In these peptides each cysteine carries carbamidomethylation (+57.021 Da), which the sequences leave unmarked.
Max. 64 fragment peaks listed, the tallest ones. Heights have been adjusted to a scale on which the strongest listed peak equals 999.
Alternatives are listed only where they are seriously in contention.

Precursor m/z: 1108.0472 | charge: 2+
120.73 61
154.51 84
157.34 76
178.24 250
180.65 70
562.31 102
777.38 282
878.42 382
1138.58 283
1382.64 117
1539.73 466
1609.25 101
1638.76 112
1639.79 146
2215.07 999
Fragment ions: 777.38 (y8+); 878.42 (y9+); 1138.58 (y11+); 1539.73 (y15+)
Match: KFDSVVSAQDFITSEGGQTAK - about even

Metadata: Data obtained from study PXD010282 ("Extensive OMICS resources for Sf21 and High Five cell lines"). Organisms in this study: Spodoptera frugiperda and Trichoplusia ni. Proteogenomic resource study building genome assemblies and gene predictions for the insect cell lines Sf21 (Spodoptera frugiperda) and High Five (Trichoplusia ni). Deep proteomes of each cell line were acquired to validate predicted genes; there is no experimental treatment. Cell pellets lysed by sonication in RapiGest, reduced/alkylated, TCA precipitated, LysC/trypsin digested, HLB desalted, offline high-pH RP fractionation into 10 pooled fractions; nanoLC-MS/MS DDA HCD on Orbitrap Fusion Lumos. Conditions of this sample: strain: High Five; material: cells; extract: tryptic peptides, high pH reversed-phase prefractionated; method: MaxQuant Andromeda peak list, HCD FTMS. Digestion enzyme: trypsin. The software merged each recognised isotope cluster into one peak at charge 1.